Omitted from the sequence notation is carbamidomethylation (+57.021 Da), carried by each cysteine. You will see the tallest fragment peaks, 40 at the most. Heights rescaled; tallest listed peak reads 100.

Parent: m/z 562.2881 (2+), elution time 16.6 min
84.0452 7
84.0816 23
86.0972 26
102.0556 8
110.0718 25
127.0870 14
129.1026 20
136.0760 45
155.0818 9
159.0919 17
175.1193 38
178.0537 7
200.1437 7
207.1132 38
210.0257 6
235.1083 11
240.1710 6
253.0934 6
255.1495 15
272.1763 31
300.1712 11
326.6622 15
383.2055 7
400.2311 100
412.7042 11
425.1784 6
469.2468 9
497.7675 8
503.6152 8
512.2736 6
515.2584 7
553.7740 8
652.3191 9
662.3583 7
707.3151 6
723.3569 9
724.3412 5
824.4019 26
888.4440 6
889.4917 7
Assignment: WLTAHDPGAR (very high)
Molecular formula: C50H74N16O14; Share of listed intensity explained: 62%; Cleavages seen: 7 of 9; Protein's organism: Candidatus Nitrospira; Precursor neutral mass: 1122.562 Da; Residues the ladder does not order: P7-A9
Ions assigned: 175.1193 y(1) | 400.2311 y(4) | 515.2584 y(5) | 652.3191 y(6) | 326.6622 y(6)^2+ | 723.3569 y(7) | 824.4019 y(8) | 412.7042 y(8)^2+ | 469.2468 y(9)^2+ | 300.1712 b(2) | 724.3412 b(6) | 383.2055 b(3)-H2O | 272.1763 a(2) | 553.7740 parent-NH3^2+ | 127.0870 internal PG-CO | 155.0818 internal PG | 253.0934 internal HD | 425.1784 internal TAHD | 86.0972 imm(L/I) | 110.0718 imm(H) | 159.0919 imm(W)

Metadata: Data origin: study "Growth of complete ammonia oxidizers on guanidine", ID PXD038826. The sample comes from Candidatus Nitrospira inopinata. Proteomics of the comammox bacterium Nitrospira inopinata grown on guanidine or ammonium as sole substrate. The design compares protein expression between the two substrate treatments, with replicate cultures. The peptides come from proteins digested with trypsin. Instrument used: Q Exactive HF. Fragmentation used: HCD.